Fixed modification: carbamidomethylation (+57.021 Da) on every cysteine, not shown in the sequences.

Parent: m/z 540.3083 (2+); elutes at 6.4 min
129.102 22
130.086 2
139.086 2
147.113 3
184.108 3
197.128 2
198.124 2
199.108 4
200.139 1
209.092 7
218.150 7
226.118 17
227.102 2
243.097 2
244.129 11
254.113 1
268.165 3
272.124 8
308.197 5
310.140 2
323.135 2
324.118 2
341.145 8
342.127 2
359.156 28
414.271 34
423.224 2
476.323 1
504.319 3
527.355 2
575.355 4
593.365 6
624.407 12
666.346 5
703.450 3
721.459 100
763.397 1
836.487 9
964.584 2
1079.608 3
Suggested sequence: DKDPPIPVAK 99%
Mods: none | Explained intensity: 87%
Peak assignments:
129.102 22 y1-H2O
130.086 2 y1-NH3
139.086 2 unassigned
147.113 3 y1
184.108 3 unassigned
197.128 2 PV internal
198.124 2 unassigned
199.108 4 unassigned
200.139 1 y2-H2O
209.092 7 unassigned
218.150 7 y2
226.118 17 b2-H2O
227.102 2 b2-NH3
243.097 2 unassigned
244.129 11 b2
254.113 1 unassigned
268.165 3 PVA internal
272.124 8 unassigned
308.197 5 PPI internal
310.140 2 DPP internal
323.135 2 unassigned
324.118 2 unassigned
341.145 8 b3-H2O
342.127 2 b3-NH3
359.156 28 b3
414.271 34 y4
423.224 2 b8-NH3^2+
476.323 1 unassigned
504.319 3 PPIPV internal
527.355 2 y5
575.355 4 PPIPVA internal
593.365 6 unassigned
624.407 12 y6
666.346 5 b6
703.450 3 unassigned
721.459 100 y7
763.397 1 b7
836.487 9 y8
964.584 2 y9
1079.608 3 precursor

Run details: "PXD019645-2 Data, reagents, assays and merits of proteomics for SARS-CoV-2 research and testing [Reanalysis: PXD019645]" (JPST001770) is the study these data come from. Digestion: trypsin. Instrument used: Orbitrap Fusion Lumos.